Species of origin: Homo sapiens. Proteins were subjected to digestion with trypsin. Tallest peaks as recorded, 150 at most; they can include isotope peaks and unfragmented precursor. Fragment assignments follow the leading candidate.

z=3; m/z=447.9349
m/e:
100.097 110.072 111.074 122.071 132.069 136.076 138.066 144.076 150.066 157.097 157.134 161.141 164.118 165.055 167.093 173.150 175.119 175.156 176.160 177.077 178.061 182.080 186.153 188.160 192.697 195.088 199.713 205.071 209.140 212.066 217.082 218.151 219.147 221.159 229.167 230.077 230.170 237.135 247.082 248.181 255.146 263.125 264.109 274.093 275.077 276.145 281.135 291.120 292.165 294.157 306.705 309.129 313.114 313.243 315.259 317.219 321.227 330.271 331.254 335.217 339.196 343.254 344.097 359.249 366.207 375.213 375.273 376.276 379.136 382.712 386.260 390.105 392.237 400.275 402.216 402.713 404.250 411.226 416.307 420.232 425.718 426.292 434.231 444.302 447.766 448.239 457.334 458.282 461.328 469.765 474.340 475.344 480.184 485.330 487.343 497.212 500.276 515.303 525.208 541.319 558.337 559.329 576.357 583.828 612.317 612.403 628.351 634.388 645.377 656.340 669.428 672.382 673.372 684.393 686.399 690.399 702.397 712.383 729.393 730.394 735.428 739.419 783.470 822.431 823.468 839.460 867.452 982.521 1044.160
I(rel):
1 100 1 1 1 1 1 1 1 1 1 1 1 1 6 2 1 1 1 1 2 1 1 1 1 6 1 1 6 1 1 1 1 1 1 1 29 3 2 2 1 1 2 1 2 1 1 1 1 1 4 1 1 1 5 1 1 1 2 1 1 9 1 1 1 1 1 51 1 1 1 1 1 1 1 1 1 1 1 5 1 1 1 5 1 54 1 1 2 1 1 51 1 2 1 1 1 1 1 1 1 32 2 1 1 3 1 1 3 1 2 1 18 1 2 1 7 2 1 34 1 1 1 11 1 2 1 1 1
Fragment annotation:
y1	376.276
y2	475.344
y3	612.403
y3²⁺	306.705
y4	669.428
y4²⁺	335.217
y5	783.470
y5²⁺	392.237
y7²⁺	500.276
b1	343.254
b2	444.302
b3	559.329
b4	673.372
b5	730.394
b6	867.452
b6²⁺	434.231
y1-NH3	359.249
y2-H2O	457.334
y7-NH3	982.521
b2-H2O	426.292
b3-H2O	541.319
b4-NH3	656.340
b5-H2O	712.383
b6-NH3²⁺	425.718
a1	315.259
a2	416.307
a4	645.377
a5	702.397
a6	839.460
GH-CO internal	167.093
GH internal	195.088
HV-CO internal	209.140
TD internal	217.082
DN internal	230.077
HV internal	237.135
GHV internal	294.157
NGH internal	309.129
immonium H	110.072
cleaved tag	230.170
immonium H+i	111.074
Suggested sequence: (tmt)-LTDNGHVK(tmt)
Certainty: almost certain, 99%
Mods: a TMT 6/10/11-plex tag on the N-terminus and a TMT 6/10/11-plex tag on K8 | Formula: C53[13C]8H102N14[15N]2O17 | Calculated monoisotopic mass: 1340.7818 Da | Error: +0.8 ppm | Explained intensity: 75% | Protein match: Mitogen-activated protein kinase kinase kinase kinase 3 (MAP4K3, Q8IVH8) | Residues: 144-151 | Measured neutral mass: 1340.783 Da | Stretches of unproven order: none